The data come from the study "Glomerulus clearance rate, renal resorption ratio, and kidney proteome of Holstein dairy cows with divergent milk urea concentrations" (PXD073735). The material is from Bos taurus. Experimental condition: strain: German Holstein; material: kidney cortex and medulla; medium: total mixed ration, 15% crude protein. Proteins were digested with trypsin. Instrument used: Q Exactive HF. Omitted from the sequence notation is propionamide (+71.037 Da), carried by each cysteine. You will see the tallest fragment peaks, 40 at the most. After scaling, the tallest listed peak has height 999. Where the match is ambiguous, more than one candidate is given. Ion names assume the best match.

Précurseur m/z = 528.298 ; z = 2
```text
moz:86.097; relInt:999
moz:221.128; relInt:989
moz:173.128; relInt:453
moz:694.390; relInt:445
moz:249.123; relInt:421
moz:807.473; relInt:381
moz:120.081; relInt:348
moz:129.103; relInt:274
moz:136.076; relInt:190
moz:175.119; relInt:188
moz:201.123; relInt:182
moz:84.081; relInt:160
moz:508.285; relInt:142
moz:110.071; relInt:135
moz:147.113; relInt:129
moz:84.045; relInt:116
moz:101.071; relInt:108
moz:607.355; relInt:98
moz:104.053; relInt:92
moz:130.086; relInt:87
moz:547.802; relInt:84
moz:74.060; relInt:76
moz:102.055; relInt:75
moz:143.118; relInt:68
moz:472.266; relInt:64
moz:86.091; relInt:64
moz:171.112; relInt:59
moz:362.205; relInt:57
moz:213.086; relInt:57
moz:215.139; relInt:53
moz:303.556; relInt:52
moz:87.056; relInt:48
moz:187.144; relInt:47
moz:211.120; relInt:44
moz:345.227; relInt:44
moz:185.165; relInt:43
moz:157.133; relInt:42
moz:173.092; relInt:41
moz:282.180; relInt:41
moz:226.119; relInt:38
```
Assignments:
ion	m/z
y1+	175.119
y3+	345.227
y4+	508.285
y5+	607.355
y6+	694.390
y7+	807.473
b2+	249.123
b3+	362.205
a1+	74.060
a2+	221.128
int(VA-CO)	143.118
int(VA)	171.112
int(LS-CO)	173.128
int(LS)	201.123
immonium L/I	86.097
immonium F	120.081
immonium Y	136.076
Likeliest peptide: TFLSVYVAR - confident, 99%
Modified residues: none | Monoisotopic mass: 1054.5811 Da | Intensity explained: 73% | Protein match: ATP binding cassette subfamily D member 1 (ABCD1, Q2KJ57) | Protein positions: 110-118